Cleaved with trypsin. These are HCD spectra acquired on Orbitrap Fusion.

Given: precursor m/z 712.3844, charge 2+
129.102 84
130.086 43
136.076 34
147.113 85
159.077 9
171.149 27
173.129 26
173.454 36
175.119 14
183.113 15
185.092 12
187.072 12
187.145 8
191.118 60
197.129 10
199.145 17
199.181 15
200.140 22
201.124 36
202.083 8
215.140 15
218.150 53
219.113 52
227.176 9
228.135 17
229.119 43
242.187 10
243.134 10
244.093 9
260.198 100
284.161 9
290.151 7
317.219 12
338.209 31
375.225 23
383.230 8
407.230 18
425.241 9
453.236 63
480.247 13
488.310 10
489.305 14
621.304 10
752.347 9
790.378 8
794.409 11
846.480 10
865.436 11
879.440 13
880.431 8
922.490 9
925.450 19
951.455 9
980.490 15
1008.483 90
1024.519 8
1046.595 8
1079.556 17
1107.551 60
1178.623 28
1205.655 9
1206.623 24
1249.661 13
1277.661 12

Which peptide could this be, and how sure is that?
FAFLRDEEVVAK (confidence 0.99)

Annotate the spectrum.
129.102 = y1-H2O | 130.086 = y1-NH3 | 147.113 = y1 | 191.118 = a2 | 200.140 = y2-H2O | 201.124 = y2-NH3 | 218.150 = y2 | 219.113 = b2 | 317.219 = y3 | 879.440 = b7 | 980.490 = a8 | 1008.483 = b8 | 1079.556 = a9 | 1107.551 = b9 | 1178.623 = a10 | 1205.655 = y10 | 1206.623 = b10 | 1249.661 = a11 | 1277.661 = b11

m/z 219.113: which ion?
Peak m/z 219.113 -> b2: the first 2 residues (FA), charge 1+.

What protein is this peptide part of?
Large ribosomal subunit protein bL17 (rplQ, Q8RE45), residues 67 to 78.

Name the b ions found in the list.
b2, b7, b8, b9, b10 and b11.

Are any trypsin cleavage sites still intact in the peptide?
After R5; 1 in total.